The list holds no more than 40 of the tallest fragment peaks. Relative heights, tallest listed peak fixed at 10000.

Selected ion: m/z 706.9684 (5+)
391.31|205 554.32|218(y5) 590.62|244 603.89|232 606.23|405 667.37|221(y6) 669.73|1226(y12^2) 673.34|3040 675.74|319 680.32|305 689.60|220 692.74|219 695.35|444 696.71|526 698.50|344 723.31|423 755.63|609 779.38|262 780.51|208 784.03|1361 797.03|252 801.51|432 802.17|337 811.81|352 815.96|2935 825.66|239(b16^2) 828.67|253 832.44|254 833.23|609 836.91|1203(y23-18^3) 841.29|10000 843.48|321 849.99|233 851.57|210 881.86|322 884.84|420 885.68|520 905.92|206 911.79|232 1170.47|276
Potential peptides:
* GITGALELHLDKTNDAIADDEKNNTTLIHVNGK | 0.90
Mods: none
Molecular formula: C150H248N44O54
Neutral mass: 3529.806 Da

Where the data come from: Species in the dataset: Bathymodiolus thermophilus and Bathymodiolus azoricus. Protease used: trypsin. MS2 resolution: low (0.5 m/z tolerance).